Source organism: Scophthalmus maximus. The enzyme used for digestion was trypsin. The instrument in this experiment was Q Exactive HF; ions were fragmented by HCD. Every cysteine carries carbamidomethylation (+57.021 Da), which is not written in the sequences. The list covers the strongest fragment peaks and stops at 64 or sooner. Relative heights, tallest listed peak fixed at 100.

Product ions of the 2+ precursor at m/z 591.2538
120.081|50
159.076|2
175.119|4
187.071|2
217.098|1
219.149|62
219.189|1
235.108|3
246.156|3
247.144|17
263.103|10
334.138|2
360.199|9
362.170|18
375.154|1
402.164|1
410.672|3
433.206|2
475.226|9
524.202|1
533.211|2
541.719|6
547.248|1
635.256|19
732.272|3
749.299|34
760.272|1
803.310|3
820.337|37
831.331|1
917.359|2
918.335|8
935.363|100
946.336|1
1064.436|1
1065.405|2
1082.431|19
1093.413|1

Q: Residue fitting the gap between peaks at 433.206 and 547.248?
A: Difference 114.042, in line with asparagine (N) (residue mass 114.043).

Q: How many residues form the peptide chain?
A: It has 10 residues.

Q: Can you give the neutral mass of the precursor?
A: It is 1180.493 Da, since (m/z − 1.00728) × 2 gives that value.

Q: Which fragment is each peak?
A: y1+ +R (175.12); y2+ +A (246.16); y3+ +N (360.20); y4+ +D (475.23); y5+ +C (635.26); y6+ +N (749.30); y6++ (375.15); y7+ +A (820.34); y7++ (410.67); y8+ +D (935.36); y9+ +F (1082.43); y9++ (541.72); b2+ +VF (247.14); b3+ +D (362.17); b4+ +A (433.21); b5+ +N (547.25); y6-NH3+ (732.27); y7-NH3+ (803.31); y8-H2O+ (917.36); y9-NH3+ (1065.41); y9-NH3++ (533.21); b8-H2O+ (918.34); a2+ (219.15); internal DA-CO (159.08); internal DA (187.07); internal FD-CO (235.11); internal FD (263.10); internal FDA (334.14); immonium F (120.08)

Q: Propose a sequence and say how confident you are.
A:
  VFDANCDNAR: secure, 99%

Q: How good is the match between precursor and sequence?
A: Theoretical m/z 591.2538; mass error -0.1 ppm.